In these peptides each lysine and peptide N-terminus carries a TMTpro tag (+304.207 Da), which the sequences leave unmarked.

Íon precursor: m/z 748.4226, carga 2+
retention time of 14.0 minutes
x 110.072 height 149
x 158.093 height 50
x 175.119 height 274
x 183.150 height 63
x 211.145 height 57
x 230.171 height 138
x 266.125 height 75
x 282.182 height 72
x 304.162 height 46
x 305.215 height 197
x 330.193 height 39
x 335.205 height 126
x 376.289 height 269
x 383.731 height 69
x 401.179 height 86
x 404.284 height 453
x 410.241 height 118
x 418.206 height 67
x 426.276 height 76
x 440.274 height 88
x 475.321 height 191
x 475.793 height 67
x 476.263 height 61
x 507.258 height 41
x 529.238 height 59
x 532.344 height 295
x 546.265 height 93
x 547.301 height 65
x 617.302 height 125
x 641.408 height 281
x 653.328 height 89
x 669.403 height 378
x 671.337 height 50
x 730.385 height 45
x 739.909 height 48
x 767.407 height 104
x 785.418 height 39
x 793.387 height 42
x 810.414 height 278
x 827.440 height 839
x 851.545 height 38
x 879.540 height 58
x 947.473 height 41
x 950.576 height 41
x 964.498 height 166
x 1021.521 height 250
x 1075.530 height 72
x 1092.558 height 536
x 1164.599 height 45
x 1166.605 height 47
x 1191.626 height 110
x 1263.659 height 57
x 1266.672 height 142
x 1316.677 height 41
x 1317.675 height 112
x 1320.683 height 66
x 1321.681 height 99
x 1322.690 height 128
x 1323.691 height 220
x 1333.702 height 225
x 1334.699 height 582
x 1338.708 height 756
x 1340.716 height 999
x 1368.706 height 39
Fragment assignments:
  827.440 y(7)
  1092.558 y(10)
  404.284 b(1)
  669.403 b(4)
  532.344 b(3)
  641.408 a(4)
  810.414 y(7)-NH3
  175.119 y(1)
  376.289 a(1)
  1021.521 y(9)
  305.215 whole tag
  475.321 b(2)
  964.498 y(8)
  110.072 imm(H)
  617.302 y(5)
  410.241 internal-PLAQ
  546.265 y(4)
  653.328 internal-PLAQNE
  440.274 b(6) 2+
  401.179 y(3)-NH3
  266.125 internal-AGH
  282.182 internal-PLA
  1075.530 y(10)-NH3
  383.731 b(5) 2+
  418.206 y(3)
  475.793 b(7) 2+
  183.150 internal-PL-CO
  529.238 y(4)-NH3
  879.540 b(6)
  211.145 internal-PL
  158.093 y(1)-NH3
  739.909 prec-NH3 2+
  304.162 y(2)
  730.385 y(6)
  950.576 b(7)
  947.473 y(8)-NH3
  851.545 a(6)
Leading candidate: VAGHPLAQNER
Match confidence: near certain
Could also be: -
Elemental formula: C58[13C]7H107N19[15N]2O19; Theoretical neutral mass: 1494.8228 Da; Mass error: +5.3 ppm; Share of listed intensity explained: 58%; Bonds covered: 10 of 10; Order not shown by the fragments: none

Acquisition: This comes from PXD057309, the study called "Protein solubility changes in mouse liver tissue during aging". Sample origin: Mus musculus. Recorded for this sample: run type: fraction series; material: liver; fraction: 31. Digestion: trypsin. How were the spectra acquired? On Orbitrap Exploris 480, using HCD.